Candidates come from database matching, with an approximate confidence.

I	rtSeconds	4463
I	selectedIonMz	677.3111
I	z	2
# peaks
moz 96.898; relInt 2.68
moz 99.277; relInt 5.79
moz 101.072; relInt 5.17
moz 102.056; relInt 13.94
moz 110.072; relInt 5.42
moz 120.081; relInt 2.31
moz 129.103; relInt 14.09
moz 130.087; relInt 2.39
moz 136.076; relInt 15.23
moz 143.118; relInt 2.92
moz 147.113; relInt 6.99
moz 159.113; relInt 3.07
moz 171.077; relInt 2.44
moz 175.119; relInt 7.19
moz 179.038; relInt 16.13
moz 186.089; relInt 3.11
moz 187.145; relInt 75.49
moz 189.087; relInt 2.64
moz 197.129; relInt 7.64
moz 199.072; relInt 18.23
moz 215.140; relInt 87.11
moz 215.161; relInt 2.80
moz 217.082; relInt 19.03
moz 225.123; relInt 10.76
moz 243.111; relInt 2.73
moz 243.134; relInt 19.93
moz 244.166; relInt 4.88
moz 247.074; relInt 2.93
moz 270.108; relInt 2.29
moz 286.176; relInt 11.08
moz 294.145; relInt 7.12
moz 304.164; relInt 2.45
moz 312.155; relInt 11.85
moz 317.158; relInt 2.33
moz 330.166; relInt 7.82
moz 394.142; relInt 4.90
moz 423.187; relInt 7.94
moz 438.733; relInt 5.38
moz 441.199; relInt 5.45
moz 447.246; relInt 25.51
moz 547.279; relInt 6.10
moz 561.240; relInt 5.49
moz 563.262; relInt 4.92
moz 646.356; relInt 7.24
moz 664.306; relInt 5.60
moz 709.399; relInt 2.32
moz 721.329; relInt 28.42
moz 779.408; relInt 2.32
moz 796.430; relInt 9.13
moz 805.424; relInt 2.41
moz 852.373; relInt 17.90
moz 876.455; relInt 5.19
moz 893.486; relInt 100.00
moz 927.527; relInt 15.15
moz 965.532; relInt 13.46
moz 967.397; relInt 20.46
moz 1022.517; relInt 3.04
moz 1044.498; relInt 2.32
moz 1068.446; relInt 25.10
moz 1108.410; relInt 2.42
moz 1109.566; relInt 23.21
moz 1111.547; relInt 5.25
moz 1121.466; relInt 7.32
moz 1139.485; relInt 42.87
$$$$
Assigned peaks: 175.119: y1 +R | 304.164: y2 +E | 563.262: y4 +MQ | 664.306: y5 +T | 721.329: y6 +G | 852.373: y7 +M | 967.397: y8 +D | 1068.446: y9 +T | 1139.485: y10 +A | 215.140: b2 +TL | 286.176: b3 +A | 1121.466: y10-H2O | 561.240: y10-H2O++ | 197.129: b2-H2O | 187.145: a2 | 189.087: int(TD-CO) | 199.072: int(TD-H2O) | 217.082: int(TD) | 247.074: int(DM) | 101.072: imm. Q | 102.056: imm. E
First choice: TLATDMGTMQER
Posterior probability: 99%
Chemical formula: C53H92N16O21S2; Calculated mass: 1352.6064 Da; Protein match: ATP synthase F(1) complex catalytic subunit beta, mitochondrial (Atp5f1b, P56480); Protein positions: 334-345; Protein's organism: Mus musculus; Observed mass: 1352.608 Da; Peptide ends: one end was not made by the enzyme

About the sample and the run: The sample was prepared from Mus musculus. Digestion: trypsin. Fragmentation: HCD; instrument: Q Exactive.